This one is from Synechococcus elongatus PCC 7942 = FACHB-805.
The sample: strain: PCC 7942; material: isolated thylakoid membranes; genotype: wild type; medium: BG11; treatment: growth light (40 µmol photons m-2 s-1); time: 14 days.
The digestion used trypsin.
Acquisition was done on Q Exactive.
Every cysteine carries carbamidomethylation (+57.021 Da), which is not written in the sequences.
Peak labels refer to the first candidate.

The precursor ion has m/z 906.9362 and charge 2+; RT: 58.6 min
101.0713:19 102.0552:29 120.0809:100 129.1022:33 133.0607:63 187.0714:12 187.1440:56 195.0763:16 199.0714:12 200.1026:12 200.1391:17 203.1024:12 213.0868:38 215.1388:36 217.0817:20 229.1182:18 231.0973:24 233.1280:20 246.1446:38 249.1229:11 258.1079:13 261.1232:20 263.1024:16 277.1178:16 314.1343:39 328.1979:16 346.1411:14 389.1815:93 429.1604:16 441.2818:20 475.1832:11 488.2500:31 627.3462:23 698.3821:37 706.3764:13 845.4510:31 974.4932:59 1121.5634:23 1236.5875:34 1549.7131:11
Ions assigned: 133.0607 is y(1) +N, 246.1446 is y(2) +L, 200.1391 is b(2) +KA, 328.1979 is b(3) +Q, 441.2818 is b(4) +L, 627.3462 is b(6) +GE, 698.3821 is b(7) +A, 845.4510 is b(8) +F, 974.4932 is b(9) +E, 1121.5634 is b(10) +F, 1236.5875 is b(11) +D, 229.1182 is y(2)-NH3, 1549.7131 is b(14)-H2O, 187.0714 is GE internal, 187.1440 is TL-CO internal, 199.0714 is DT-H2O internal, 200.1026 is AQ internal, 203.1024 is TE-CO internal, 213.0868 is TE-H2O internal, 215.1388 is TL internal, 217.0817 is DT internal, 231.0973 is TE internal, 249.1229 is FE-CO internal, 258.1079 is GEA internal, 263.1024 is FD internal, 277.1178 is FE internal, 101.0713 is immonium Q, 102.0552 is immonium E, 120.0809 is immonium F
First choice: KAQLGEAFEFDTETLN
Conf.: near certain, 99%
Monoisotopic mass: 1811.8578 Da | Precursor error: +0.0 ppm | Explained intensity: 73% | Bond coverage: 11 of 15 | From protein: Photosystem II CP47 reaction center protein (psbB, P31094) | Location: 423-438 | Order not fixed by the main ion series: K1-A2, G5-E6, T12-T14